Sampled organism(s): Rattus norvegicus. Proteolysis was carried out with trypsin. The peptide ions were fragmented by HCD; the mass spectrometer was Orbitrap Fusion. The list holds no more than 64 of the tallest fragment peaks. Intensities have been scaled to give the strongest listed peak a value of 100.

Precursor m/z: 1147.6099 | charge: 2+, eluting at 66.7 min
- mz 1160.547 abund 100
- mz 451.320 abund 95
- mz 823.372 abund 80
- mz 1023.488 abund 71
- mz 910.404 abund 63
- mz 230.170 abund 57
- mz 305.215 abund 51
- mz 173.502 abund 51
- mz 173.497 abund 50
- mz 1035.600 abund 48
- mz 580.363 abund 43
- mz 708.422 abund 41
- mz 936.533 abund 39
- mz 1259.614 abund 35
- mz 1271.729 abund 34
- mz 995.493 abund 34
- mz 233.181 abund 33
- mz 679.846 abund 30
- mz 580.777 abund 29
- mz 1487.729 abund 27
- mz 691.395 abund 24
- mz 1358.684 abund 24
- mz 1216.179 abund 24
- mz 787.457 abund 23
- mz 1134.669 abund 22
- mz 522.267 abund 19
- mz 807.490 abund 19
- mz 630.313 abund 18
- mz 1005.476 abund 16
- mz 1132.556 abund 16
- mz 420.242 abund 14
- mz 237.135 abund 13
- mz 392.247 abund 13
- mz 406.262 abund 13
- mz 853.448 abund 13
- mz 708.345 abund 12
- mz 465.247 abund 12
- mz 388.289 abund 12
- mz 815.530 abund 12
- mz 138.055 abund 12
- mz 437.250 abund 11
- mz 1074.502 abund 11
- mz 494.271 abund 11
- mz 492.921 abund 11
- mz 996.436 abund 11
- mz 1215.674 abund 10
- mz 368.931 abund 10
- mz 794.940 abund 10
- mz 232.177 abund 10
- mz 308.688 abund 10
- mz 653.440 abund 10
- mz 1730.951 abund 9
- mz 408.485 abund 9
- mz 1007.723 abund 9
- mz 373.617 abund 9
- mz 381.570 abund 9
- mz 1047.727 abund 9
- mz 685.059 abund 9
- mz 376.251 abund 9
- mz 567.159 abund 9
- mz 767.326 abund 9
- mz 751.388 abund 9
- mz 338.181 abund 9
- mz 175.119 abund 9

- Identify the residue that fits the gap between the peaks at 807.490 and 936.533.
  A residue mass of 129.043, that of glutamate (E), matches the observed gap of 129.043.

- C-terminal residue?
  The residue is lysine (K).

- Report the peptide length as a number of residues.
  A total of 14 residues.

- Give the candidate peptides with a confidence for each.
  [+304.2071]-GC[+57.0215]WDSIHVVEVQEK[+304.2071]
Reliability: 0.99

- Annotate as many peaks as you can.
  1160.547 → b7+
451.320 → y1+
823.372 → b4+
1023.488 → b6+
910.404 → b5+
305.215 → intact tag
1035.600 → y6+
580.363 → y2+
708.422 → y3+
936.533 → y5+
1259.614 → b8+
1271.729 → y8+
995.493 → a6+
679.846 → b9++
580.777 → b7++
1487.729 → b10+
691.395 → y3-NH3+
1358.684 → b9+
1134.669 → y7+
522.267 → b2+
807.490 → y4+
630.313 → b8++
1005.476 → b6-H2O+
1132.556 → a7+
237.135 → HV internal
708.345 → b3+
465.247 → HVVE internal
437.250 → SIHV internal
494.271 → a2+
338.181 → SIH internal

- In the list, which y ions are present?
  y1, y2, y3, y4, y5, y6, y7 and y8.

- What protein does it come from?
  F-actin-capping protein subunit beta (Capzb, Q5XI32), residues 146 to 159.